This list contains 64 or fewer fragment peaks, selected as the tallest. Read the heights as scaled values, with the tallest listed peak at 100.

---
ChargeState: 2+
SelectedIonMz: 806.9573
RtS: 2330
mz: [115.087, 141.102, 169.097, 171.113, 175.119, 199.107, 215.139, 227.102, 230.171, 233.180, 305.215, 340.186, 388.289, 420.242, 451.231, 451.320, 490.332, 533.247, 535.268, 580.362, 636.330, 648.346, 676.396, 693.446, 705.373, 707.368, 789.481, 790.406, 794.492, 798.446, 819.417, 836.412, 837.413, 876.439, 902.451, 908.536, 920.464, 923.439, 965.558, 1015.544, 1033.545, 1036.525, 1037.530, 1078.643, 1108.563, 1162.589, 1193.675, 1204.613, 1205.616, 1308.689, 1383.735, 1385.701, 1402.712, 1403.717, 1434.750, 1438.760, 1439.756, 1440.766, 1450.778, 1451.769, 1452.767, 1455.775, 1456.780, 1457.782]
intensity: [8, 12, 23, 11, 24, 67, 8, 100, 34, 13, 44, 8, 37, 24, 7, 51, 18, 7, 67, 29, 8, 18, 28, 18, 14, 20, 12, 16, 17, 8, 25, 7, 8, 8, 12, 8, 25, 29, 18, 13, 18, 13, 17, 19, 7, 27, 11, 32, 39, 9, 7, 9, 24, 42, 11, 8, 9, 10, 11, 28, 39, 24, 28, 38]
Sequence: [TMTpro]-DDLGNTLEK[TMTpro]
ID confidence: high
Competing matches: none in contention
Modified residues: a TMTpro tag on the N-terminus and a TMTpro tag on K9
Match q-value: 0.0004
From protein: Isoform 2 of Core histone macro-H2A.1 (MACROH2A1, O75367-1)
Position in protein: 227-235
Species: Homo sapiens
Residues the ladder does not order: none
Fragment annotation: 535.268 -> b2, 451.320 -> y1, 305.215 -> intact tag, 580.362 -> y2, 1162.589 -> b8, 819.417 -> b5, 920.464 -> b6, 420.242 -> b1, 1078.643 -> y7, 648.346 -> b3, 965.558 -> y6, 693.446 -> y3, 1033.545 -> b7, 794.492 -> y4, 705.373 -> b4, 1015.544 -> b7-H2O, 902.451 -> b6-H2O, 1193.675 -> y8, 908.536 -> y5, 798.446 -> precursor-NH3^2+

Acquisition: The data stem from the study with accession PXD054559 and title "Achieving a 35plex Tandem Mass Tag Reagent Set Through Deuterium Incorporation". The sample was sourced from Homo sapiens. Recorded for this sample: material: cells. The protease here was trypsin. These are HCD spectra.